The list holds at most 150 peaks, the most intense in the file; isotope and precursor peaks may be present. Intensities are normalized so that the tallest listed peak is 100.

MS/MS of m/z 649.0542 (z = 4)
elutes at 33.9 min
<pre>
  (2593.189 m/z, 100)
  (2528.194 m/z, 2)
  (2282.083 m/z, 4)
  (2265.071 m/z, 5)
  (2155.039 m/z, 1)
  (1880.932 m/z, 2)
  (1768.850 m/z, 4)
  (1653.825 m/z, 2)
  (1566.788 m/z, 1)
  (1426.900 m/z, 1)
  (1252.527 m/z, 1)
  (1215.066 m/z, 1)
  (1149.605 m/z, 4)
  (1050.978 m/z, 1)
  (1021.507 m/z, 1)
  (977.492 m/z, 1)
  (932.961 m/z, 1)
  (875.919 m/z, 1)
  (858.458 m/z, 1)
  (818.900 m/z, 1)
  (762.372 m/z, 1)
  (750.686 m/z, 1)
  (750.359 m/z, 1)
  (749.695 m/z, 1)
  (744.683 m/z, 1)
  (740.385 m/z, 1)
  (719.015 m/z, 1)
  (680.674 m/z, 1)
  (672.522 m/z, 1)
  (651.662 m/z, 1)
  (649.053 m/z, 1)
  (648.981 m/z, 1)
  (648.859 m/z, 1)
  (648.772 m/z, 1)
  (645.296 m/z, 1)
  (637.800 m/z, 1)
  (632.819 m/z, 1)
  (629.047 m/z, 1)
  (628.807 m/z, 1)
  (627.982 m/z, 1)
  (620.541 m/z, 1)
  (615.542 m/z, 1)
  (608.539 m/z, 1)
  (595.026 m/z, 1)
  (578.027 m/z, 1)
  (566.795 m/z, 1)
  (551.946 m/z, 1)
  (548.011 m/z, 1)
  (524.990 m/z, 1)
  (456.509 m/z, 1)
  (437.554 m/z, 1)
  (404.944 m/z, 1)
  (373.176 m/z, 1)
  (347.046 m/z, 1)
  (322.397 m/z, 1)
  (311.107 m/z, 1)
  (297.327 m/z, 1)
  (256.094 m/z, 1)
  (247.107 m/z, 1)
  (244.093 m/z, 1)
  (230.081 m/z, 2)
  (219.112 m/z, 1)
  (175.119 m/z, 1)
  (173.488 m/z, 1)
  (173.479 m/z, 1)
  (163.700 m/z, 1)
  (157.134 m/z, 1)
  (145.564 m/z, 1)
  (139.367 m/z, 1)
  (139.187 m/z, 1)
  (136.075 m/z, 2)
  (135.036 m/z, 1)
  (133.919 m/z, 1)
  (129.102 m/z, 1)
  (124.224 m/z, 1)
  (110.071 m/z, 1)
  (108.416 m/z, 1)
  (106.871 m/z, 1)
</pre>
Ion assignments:
H immonium: 110.071
Y immonium: 136.075
y1: 175.119
b2-CH4SO: 247.107
b2: 311.107
y14^3: 551.946
y9-NH3^2: 566.795
y16^3: 627.982
y10^2: 632.819
parent^4: 649.053
y17^3: 651.662
y18^3: 680.674
y19^3: 719.015
y12^2: 740.385
y14-NH3^2: 818.900
y7-NH3: 858.458
y15-H2O^2: 875.919
y16-NH3^2: 932.961
y9: 1149.605
y13: 1566.788
y14: 1653.825
y15: 1768.850
y19: 2155.039
y20-H2O: 2265.071
parent: 2593.189
Ranking:
1. YM(+15.99)QDSAIDSSSKDHHWSRGTLR [weak, 60%]

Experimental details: The sample under study is from Homo sapiens. Recorded for this sample: run type: fraction series; strain: SK-N-MC expressing HLA-A*02:01; material: cells; health: Ewing sarcoma; treatment: untreated; extract: HLA class I peptides (bb7.2 immunoprecipitation); fraction: 6. The peptides were not produced by a protease digestion step. Source instrument: Orbitrap Fusion.